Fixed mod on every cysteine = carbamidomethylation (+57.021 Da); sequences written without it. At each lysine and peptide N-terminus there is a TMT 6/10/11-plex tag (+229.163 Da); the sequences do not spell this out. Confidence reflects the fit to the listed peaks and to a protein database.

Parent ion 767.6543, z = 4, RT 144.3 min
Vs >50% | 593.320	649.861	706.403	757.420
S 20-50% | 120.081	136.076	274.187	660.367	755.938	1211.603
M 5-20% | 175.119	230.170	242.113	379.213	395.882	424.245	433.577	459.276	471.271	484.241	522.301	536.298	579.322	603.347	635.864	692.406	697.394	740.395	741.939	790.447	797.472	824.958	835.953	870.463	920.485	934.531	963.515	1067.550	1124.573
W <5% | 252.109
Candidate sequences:
1) TQPLQHHNLLVCSVSGFYPGSIEVR (high, 99%)
Molecular formula: C134[13C]4H216N37[15N]O39S; Theoretical neutral mass: 3066.5912 Da; Precursor mass error: -1.0 ppm; Matched intensity: 87%; Observed mass: 3066.588 Da
Marked peaks: 175.119 (y1), 274.187 (y2), 603.347 (y5), 660.367 (y6), 757.420 (y7), 379.213 (y7^2+), 920.485 (y8), 1067.550 (y9), 1124.573 (y10), 1211.603 (y11), 459.276 (b2), 797.472 (b5), 934.531 (b6), 536.298 (b7^2+), 593.320 (b8^2+), 395.882 (b8^3+), 649.861 (b9^2+), 433.577 (b9^3+), 706.403 (b10^2+), 471.271 (b10^3+), 755.938 (b11^2+), 835.953 (b12^2+), 740.395 (y7-NH3), 697.394 (b10-H2O^2+), 963.515 (b15-H2O^2+), 242.113 (PGS internal), 252.109 (HN internal), 484.241 (PGSIE internal), 120.081 (immonium F), 136.076 (immonium Y), 230.170 (tag ion)

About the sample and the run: The specimen is from Homo sapiens. Experimental condition: material: lung tissue; clinical group: never-smoker lung adenocarcinoma without EGFR or ALK alteration; extract: tryptic peptides, high-pH reversed-phase fraction, global proteome; fraction: 10. The proteins underwent trypsin digestion. Instrument: Q Exactive; fragmentation: HCD.